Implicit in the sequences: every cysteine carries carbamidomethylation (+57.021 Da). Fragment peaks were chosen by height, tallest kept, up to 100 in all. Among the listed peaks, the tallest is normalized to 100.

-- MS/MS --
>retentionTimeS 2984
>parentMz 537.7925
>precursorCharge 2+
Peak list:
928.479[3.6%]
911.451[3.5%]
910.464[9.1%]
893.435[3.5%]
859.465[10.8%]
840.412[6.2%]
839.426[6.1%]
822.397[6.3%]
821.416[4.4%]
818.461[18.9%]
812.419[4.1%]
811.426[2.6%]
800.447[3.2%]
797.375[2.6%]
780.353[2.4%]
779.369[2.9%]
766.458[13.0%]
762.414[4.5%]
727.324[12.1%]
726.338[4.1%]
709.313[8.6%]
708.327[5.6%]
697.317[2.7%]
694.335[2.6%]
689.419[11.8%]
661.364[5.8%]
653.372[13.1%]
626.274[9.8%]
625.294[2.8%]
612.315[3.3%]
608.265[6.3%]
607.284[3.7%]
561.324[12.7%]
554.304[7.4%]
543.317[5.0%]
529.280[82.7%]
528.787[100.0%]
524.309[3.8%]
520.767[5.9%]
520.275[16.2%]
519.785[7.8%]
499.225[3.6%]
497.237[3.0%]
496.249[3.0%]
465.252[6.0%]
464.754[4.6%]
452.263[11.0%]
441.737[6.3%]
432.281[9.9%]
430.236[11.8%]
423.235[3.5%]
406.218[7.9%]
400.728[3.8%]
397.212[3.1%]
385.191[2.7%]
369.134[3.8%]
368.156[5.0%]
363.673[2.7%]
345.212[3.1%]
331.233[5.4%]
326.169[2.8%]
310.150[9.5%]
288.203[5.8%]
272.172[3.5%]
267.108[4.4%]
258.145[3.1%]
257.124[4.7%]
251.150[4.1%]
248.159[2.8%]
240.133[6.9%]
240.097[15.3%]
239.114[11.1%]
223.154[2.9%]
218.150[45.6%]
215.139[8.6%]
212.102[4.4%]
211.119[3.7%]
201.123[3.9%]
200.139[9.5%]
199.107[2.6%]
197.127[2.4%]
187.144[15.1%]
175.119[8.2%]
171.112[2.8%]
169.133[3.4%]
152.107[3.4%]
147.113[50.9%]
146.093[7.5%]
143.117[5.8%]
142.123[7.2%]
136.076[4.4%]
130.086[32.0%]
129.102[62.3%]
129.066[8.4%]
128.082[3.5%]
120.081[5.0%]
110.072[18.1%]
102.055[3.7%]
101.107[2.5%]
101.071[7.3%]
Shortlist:
- QQEKETIAK, almost certain
Mods: none | Error: -1.2 ppm | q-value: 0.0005 | Organism: Mus musculus | Observed mass: 1073.570 Da
Fragment ions: prec-H2O++ at 528.787 | prec-NH3++ at 529.280 | y1-H2O+ at 129.102 | y1+ at 147.113 | y2+ at 218.150 | y1-NH3+ at 130.086 | y7+ at 818.461 | b2-NH3+ at 240.097 | TI-CO internal at 187.144 | y5+ at 561.324 | b6-NH3+ at 727.324 | y6+ at 689.419 | b2-H2O+ at 239.114 | y4+ at 432.281 | b5-NH3+ at 626.274 | y2-H2O+ at 200.139 | b8-H2O+ at 910.464 | TI internal at 215.139 | a1+ at 101.071 | EK-H2O internal at 240.133 | b7-NH3+ at 840.412 | b7-H2O+ at 839.426 | y8-NH3++ at 465.252 | y3+ at 331.233 | y5-H2O+ at 543.317 | b3-H2O+ at 368.156 | b2+ at 257.124 | y8-H2O++ at 464.754 | b6-H2O+ at 726.338 | y2-NH3+ at 201.123 | y7-H2O++ at 400.728 | Imm-E at 102.055 | b8+ at 928.479 | b8-NH3+ at 911.451 | y7-H2O+ at 800.447 | EK internal at 258.145 | y6++ at 345.212 | b4-NH3+ at 497.237 | b4-H2O+ at 496.249 | b5-H2O+ at 625.294 | b6-H2O++ at 363.673 | Imm-K at 101.107 | TI-H2O internal at 197.127

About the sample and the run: Biological source: Mus musculus. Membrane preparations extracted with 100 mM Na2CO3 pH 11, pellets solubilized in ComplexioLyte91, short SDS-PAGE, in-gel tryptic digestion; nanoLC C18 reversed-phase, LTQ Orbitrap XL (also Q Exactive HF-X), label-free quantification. Sample conditions: genotype: wild type; material: heart; extract: integral membrane fraction (carbonate-extracted); time: adult. Cleavage enzyme: trypsin.